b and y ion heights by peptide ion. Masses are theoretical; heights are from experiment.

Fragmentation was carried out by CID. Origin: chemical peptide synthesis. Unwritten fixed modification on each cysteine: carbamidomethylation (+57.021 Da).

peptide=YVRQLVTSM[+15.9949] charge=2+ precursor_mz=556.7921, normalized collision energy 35
166.053, 10 = y1
253.085, 23 = y2
263.139, 8 = b2
274.153, 1 = b4^2
354.133, 55 = y3
380.229, 1 = b6^2
419.240, 7 = b3
425.726, 1 = y7^2
430.753, 1 = b7^2
453.201, 18 = y4
474.269, 2 = b8^2
475.260, 1 = y8^2
566.285, 1 = y5
660.383, 25 = b5
694.344, 4 = y6
759.451, 100 = b6
850.445, 16 = y7
860.499, 36 = b7
947.531, 22 = b8
949.514, 1 = y8

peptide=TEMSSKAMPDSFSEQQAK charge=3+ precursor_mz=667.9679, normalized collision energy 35
218.150, 1 = y2
231.098, 13 = b2
302.158, 1 = y5^2
345.674, 1 = y6^2
346.208, 3 = y3
362.138, 3 = b3
419.209, 4 = y7^2
449.170, 2 = b4
462.725, 4 = y8^2
474.267, 8 = y4
482.217, 5 = b9^2
520.238, 1 = y9^2
536.202, 2 = b5
568.765, 48 = y10^2
583.247, 4 = b11^2
603.310, 13 = y5
634.285, 8 = y11^2
656.781, 15 = b12^2
690.342, 26 = y6
700.297, 5 = b13^2
733.851, 2 = y13^2
735.334, 4 = b7
764.818, 2 = b14^2
777.367, 7 = y14^2
820.883, 24 = y15^2
828.848, 3 = b15^2
837.410, 7 = y7
866.375, 29 = b8
886.403, 100 = y16^2
892.877, 3 = b16^2
924.442, 5 = y8
928.396, 10 = b17^2
950.924, 1 = y17^2
963.427, 1 = b9
1039.469, 1 = y9
1078.454, 2 = b10
1136.522, 4 = y10
1165.486, 1 = b11
1267.562, 1 = y11
1312.555, 1 = b12
1466.694, 1 = y13

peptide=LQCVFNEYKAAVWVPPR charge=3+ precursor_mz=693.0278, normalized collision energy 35
242.150, 10 = b2
272.172, 1 = y2
327.690, 3 = y5^2
369.224, 41 = y3
377.224, 2 = y6^2
402.181, 5 = b3
448.261, 2 = y8^2
468.293, 33 = y4
501.249, 7 = b4
512.309, 4 = y9^2
591.784, 2 = b9^2
593.840, 7 = y10^2
627.303, 11 = b10^2
648.317, 14 = b5
654.372, 69 = y5
658.362, 7 = y11^2
662.821, 25 = b11^2
712.356, 16 = b12^2
715.383, 5 = y12^2
753.441, 20 = y6
762.360, 5 = b6
805.395, 28 = b13^2
824.478, 5 = y7
838.451, 16 = y14^2
854.929, 21 = b14^2
891.403, 4 = b7
895.515, 3 = y8
903.456, 2 = b15^2
918.467, 100 = y15^2
1023.610, 1 = y9
1054.466, 7 = b8
1182.561, 3 = b9
1186.673, 1 = y10
1253.598, 1 = b10
1315.716, 1 = y11
1324.635, 4 = b11
1423.704, 3 = b12

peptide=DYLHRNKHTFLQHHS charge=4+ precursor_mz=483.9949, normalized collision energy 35
170.080, 1 = y4^3
190.587, 1 = y3^2
229.119, 3 = b5^3
243.109, 20 = y2
254.617, 3 = y4^2
265.124, 18 = b4^2
267.133, 3 = b6^3
279.098, 24 = b2
290.480, 1 = y7^3
311.159, 16 = y5^2
336.167, 9 = y8^3
343.174, 5 = b5^2
355.518, 6 = b8^3
378.865, 6 = y9^3
380.168, 28 = y3
384.693, 22 = y6^2
389.200, 14 = b9^3
392.182, 11 = b3
400.196, 8 = b6^2
416.879, 36 = y10^3
435.217, 29 = y7^2
438.223, 100 = b10^3
464.243, 28 = b7^2
468.913, 71 = y11^3
508.226, 52 = y4
514.599, 35 = y12^3
518.604, 31 = b12^3
529.241, 11 = b4
532.773, 17 = b8^2
564.290, 71 = b13^3
567.794, 11 = y9^2
583.297, 26 = b9^2
606.648, 10 = y14^3
609.977, 72 = b14^3
621.310, 56 = y5
624.815, 17 = y10^2
656.831, 22 = b10^2
685.342, 4 = b5
713.373, 18 = b11^2
768.379, 17 = y6
771.395, 2 = y12^2
777.402, 27 = b12^2
799.385, 2 = b6
827.937, 1 = y13^2
845.932, 18 = b13^2
869.426, 3 = y7
909.469, 1 = y14^2
914.461, 1 = b14^2
927.480, 4 = b7
1006.485, 1 = y8
1064.538, 1 = b8
1248.623, 1 = y10

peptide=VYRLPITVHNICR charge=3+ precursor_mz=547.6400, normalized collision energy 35
168.078, 1 = y2^2
175.119, 3 = y1
263.139, 4 = b2
315.192, 15 = b5^2
335.150, 10 = y2
350.171, 94 = y5^2
371.734, 7 = b6^2
399.706, 29 = y6^2
419.240, 9 = b3
422.258, 7 = b7^2
448.234, 34 = y3
450.229, 15 = y7^2
471.792, 8 = b8^2
506.771, 6 = y8^2
540.322, 24 = b9^2
555.298, 4 = y9^2
562.277, 100 = y4
597.343, 19 = b10^2
611.840, 6 = y10^2
629.377, 1 = b5
653.885, 7 = b11^2
689.890, 13 = y11^2
699.336, 82 = y5
742.461, 27 = b6
798.404, 16 = y6
843.509, 25 = b7
899.452, 10 = y7
942.577, 66 = b8

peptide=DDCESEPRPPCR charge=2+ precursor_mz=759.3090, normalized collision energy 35
231.061, 1 = b2
335.150, 1 = y2
391.092, 2 = b3
391.708, 37 = y6^2
432.202, 1 = y3
456.229, 1 = y7^2
495.185, 1 = b8^2
499.745, 12 = y8^2
520.134, 2 = b4
529.255, 27 = y4
564.267, 1 = y9^2
592.238, 1 = b10^2
607.166, 1 = b5
644.282, 100 = y10^2
672.253, 1 = b11^2
685.356, 1 = y5
701.796, 64 = y11^2
736.209, 2 = b6
782.409, 10 = y6
833.262, 1 = b7
911.452, 1 = y7
989.363, 12 = b8
1086.416, 1 = b9
1127.526, 1 = y9
1183.468, 1 = b10
1343.499, 2 = b11
1402.584, 1 = y11

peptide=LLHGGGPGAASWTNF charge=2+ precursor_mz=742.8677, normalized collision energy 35
280.129, 7 = y2
364.234, 5 = b3
381.177, 12 = y3
421.256, 4 = b4
478.277, 2 = b5
535.299, 2 = b6
552.783, 12 = b12^2
567.256, 9 = y4
603.307, 17 = b13^2
654.288, 10 = y5
660.328, 100 = b14^2
686.326, 10 = y14^2
689.373, 16 = b8
725.325, 91 = y6
760.410, 26 = b9
796.362, 2 = y7
831.447, 37 = b10
853.384, 2 = y8
918.479, 12 = b11
950.437, 10 = y9
1007.458, 3 = y10
1064.480, 2 = y11
1104.558, 29 = b12
1121.501, 5 = y12
1205.606, 17 = b13
1258.560, 1 = y13

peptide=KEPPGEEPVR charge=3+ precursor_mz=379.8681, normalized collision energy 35
175.119, 10 = y1
178.102, 1 = b3^2
186.124, 20 = y3^2
226.629, 2 = b4^2
250.645, 4 = y4^2
255.140, 4 = b5^2
258.145, 6 = b2
274.187, 5 = y2
315.166, 5 = y5^2
319.661, 30 = b6^2
343.677, 3 = y6^2
355.198, 10 = b3
371.240, 100 = y3
384.182, 1 = b7^2
392.203, 2 = y7^2
440.730, 14 = y8^2
452.250, 6 = b4
482.243, 7 = b9^2
500.283, 21 = y4
505.251, 2 = y9^2
509.272, 14 = b5
629.325, 1 = y5
638.314, 13 = b6
686.347, 1 = y6
767.357, 8 = b7

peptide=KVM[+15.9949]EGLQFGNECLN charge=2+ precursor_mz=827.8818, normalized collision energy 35
246.145, 3 = y2
375.206, 7 = b3
406.175, 8 = y3
475.244, 1 = b8^2
504.249, 9 = b4
535.218, 4 = y4
561.270, 5 = b5
625.298, 18 = b11^2
649.261, 7 = y5
674.354, 79 = b6
705.313, 34 = b12^2
706.282, 30 = y6
761.855, 76 = b13^2
802.413, 100 = b7
853.351, 57 = y7
949.481, 73 = b8
981.409, 38 = y8
1006.503, 13 = b9
1094.494, 4 = y9
1120.546, 21 = b10
1151.515, 8 = y10
1249.588, 36 = b11
1280.558, 7 = y11
1409.619, 8 = b12
1427.593, 4 = y12
1522.703, 1 = b13
1526.661, 1 = y13